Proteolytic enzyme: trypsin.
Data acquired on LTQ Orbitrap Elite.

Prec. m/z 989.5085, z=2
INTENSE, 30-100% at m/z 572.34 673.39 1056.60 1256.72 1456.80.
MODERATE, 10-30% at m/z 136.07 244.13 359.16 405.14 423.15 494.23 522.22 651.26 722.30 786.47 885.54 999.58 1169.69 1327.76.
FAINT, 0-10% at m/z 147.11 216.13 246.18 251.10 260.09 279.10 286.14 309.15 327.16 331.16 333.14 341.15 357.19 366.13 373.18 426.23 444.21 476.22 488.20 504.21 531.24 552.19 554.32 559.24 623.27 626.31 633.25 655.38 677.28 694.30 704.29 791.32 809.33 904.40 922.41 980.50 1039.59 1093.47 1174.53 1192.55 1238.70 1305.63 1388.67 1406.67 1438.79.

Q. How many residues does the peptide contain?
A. Length: 19 residues.

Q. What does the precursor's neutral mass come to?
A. 1977.002 Da, i.e. (m/z − 1.00728) × 2.

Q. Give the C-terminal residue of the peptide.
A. That is lysine (K).

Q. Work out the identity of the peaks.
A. y1 at 147.11, y2 at 246.18, y5 at 572.34, y6 at 673.39, y7 at 786.47, y8 at 885.54, y9 at 999.58, y10 at 1056.60, y11 at 1169.69, y12 at 1256.72, y13 at 1327.76, y14 at 1456.80, b2 at 279.10, b3 at 366.13, b4 at 423.15, b5 at 522.22, b6 at 651.26, b7 at 722.30, b8 at 809.33, b9 at 922.41, b11 at 1093.47, b12 at 1192.55, b13 at 1305.63, b14 at 1406.67, y6-H2O at 655.38, y12-H2O at 1238.70, y14-H2O at 1438.79, b4-H2O at 405.14, b5-H2O at 504.21, b6-H2O at 633.25, b7-H2O at 704.29, b8-H2O at 791.32, b9-H2O at 904.40, b12-H2O at 1174.53, b14-H2O at 1388.67, a2 at 251.10, a5 at 494.23, a6 at 623.27, a7 at 694.30, p-H2O^2+ at 980.50, int. SGV at 244.13, int. DSG at 260.09, int. GVE at 286.14, int. PTQ-H2O at 309.15, int. PTQ at 327.16, int. DSGV at 359.16, imm. Y at 136.07

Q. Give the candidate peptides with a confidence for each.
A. YDSGVEASLGNVLTPTQVK (0.99)

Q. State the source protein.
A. Phosphatidylethanolamine-binding protein (A0A183F387), residues 35 to 53; it is shared, with other genes numbering 1.

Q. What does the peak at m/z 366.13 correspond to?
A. m/z 366.13 is b3: the first 3 residues (YDS), charge 1+.

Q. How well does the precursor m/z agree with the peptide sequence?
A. Theoretical m/z 989.5100; mass error -1.5 ppm.